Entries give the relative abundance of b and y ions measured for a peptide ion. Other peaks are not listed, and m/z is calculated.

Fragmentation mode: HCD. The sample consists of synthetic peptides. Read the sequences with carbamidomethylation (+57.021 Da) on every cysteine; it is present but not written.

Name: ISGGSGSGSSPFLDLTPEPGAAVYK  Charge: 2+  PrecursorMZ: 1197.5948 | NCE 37
147.113 93 y1
201.123 43 b2
258.145 10 b3
310.176 226 y2
315.166 20 b4
402.198 16 b5
409.245 109 y3
459.220 21 b6
480.282 149 y4
546.252 10 b7
551.319 49 y5
603.273 20 b8
608.340 36 y6
687.369 103 y13++
690.305 16 b9
705.393 999 y7
777.337 15 b10
834.436 35 y8
896.462 22 y17++
931.488 496 y9
1021.458 10 b12
1032.536 123 y10
1134.543 9 b13
1145.620 56 y11
1249.570 13 b14
1260.647 64 y12
1373.731 26 y13
1520.800 8 y14
1617.852 49 y15

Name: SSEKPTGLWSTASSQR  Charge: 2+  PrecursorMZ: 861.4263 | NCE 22
175.071 13 b2
175.119 27 y1
304.114 89 b3
390.210 26 y3
432.209 209 b4
477.242 47 y4
529.262 52 b5
548.279 47 y5
630.309 56 b6
645.826 93 y12++
649.326 38 y6
709.873 301 y13++
736.358 162 y7
774.394 116 y14++
800.415 140 b8
817.910 33 y15++
922.438 194 y8
986.494 86 b9
1092.543 60 y10
1193.591 53 y11
1290.644 999 y12
1547.781 23 y14

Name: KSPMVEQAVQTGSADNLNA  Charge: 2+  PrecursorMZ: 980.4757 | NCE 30
204.098 346 y2
216.134 184 b2
313.187 65 b3
317.182 90 y3
444.228 95 b4
543.296 414 b5
672.335 311 b13++
672.339 311 b6
761.342 294 y8
765.367 193 b15++
800.397 348 b7
822.388 177 b16++
862.390 120 y9
871.434 681 b8
878.930 672 b17++
970.503 999 b9
990.449 234 y10
1098.561 598 b10
1199.609 263 b11
1256.630 195 b12

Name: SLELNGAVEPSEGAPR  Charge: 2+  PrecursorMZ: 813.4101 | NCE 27
175.119 9 y1
201.123 298 b2
272.172 136 y2
330.166 519 b3
343.209 21 y3
400.230 103 y4
443.250 128 b4
529.273 30 y5
535.267 7 y11++
557.293 71 b5
592.289 11 y12++
614.314 48 b6
616.305 27 y6
648.831 43 y13++
685.352 74 b7
713.352 999 y14++
713.358 999 y7
784.420 53 b8
842.400 742 y8
913.463 48 b9
941.469 620 y9
1012.506 191 y10
1069.527 498 y11
1183.570 460 y12
1296.654 112 y13
1354.649 10 b14
1425.697 29 y14

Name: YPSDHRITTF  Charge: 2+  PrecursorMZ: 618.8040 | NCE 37
166.086 999 y1
261.123 33 b2
267.134 50 y2
378.675 27 b6++
387.716 27 y6++
445.230 24 y7++
463.182 17 b4
488.746 30 y8++
536.265 20 b9++
537.272 174 y9++
637.367 50 y5
774.426 399 y6
889.453 58 y7
976.485 249 y8
1073.537 87 y9

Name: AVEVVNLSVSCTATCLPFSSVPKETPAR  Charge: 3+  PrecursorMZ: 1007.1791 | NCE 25
171.113 414 b2
175.119 66 y1
300.155 790 b3
343.209 138 y3
399.224 847 b4
399.727 38 y7++
444.257 149 y4
449.261 12 y8++
498.292 306 b5
536.293 25 y10++
573.299 67 y5
612.335 144 b6
658.354 263 y12++
714.896 84 y13++
725.419 344 b7
794.911 76 y14++
798.447 762 y7
812.451 77 b8
845.435 129 y15++
880.954 120 y16++
897.515 66 y8
911.520 25 b9
931.477 118 y17++
984.547 94 y9
1011.493 248 y18++
1055.009 812 y19++
1071.579 101 y10
1104.543 365 y20++
1148.059 999 y21++
1204.601 280 y22++
1218.648 39 y11
1261.623 530 y23++
1311.157 323 y24++
1315.700 710 y12
1360.691 82 y25++
1425.212 35 y26++
1428.785 90 y13
1588.815 64 y14
1689.863 64 y15
1760.900 26 y16

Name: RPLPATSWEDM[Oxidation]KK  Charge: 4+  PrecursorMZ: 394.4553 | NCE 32
147.113 109 y1
211.625 39 y3++
232.653 23 b4++
254.161 657 b2
269.139 5 y4++
275.208 59 y2
318.695 5 b6++
367.245 999 b3
403.525 26 y10+++
422.243 69 y3
426.700 70 y6++
464.298 7 b4
470.216 89 y7++
520.740 49 y8++
535.335 80 b5
537.270 88 y4
556.258 30 y9++
604.784 18 y10++
666.313 160 y5
852.392 82 y6
939.424 52 y7
1040.472 17 y8
1111.509 8 y9

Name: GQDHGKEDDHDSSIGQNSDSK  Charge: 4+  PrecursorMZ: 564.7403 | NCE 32
186.087 198 b2
234.145 268 y2
349.172 70 y3
436.204 280 y4
550.247 578 y5
617.740 139 b11++
661.256 328 b12++
678.305 119 y6
704.772 999 b13++
735.327 638 y7
752.811 128 y14++
761.314 122 b14++
789.824 273 b15++
848.411 82 y8
853.854 76 b16++